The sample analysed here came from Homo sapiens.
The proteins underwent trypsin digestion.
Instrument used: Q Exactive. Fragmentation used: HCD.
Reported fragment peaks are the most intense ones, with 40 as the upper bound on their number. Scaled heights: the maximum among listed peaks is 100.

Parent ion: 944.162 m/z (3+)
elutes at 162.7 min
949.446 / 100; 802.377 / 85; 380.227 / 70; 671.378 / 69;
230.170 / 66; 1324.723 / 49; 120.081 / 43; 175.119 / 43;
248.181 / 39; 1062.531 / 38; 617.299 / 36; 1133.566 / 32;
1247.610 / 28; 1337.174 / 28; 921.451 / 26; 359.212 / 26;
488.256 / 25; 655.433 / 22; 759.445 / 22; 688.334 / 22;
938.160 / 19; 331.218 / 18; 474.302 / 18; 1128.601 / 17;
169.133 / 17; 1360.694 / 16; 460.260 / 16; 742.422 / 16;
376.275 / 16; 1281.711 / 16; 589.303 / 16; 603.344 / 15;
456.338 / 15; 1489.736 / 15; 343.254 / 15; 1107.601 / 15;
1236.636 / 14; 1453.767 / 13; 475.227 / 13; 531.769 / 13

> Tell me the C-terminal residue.
Arginine (R)

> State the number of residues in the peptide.
Peptide length = 24 residues.

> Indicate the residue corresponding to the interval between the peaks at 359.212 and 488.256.
gap=129.044; residue=glutamate (E); residue mass=129.043

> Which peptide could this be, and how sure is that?
(+229.16)-EEEAGGFIANLEPVSLADREVISR
Confidence: high, 99%
Other candidates: none in contention

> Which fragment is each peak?
- 120.081: imm. F
- 175.119: y1
- 230.170: cleaved tag
- 331.218: a1
- 359.212: b1
- 380.227: y6++
- 460.260: a2
- 474.302: y4
- 488.256: b2
- 589.303: a3
- 603.344: y5
- 617.299: b3
- 671.378: y12++
- 688.334: b4
- 742.422: y6-NH3
- 759.445: y6
- 802.377: b6
- 921.451: a7
- 938.160: p-H2O+++
- 949.446: b7
- 1062.531: b8
- 1107.601: y21++
- 1128.601: y10-NH3
- 1133.566: b9
- 1236.636: y23++
- 1247.610: b10
- 1324.723: y12-NH3
- 1360.694: b11
- 1453.767: y13-NH3
- 1489.736: b12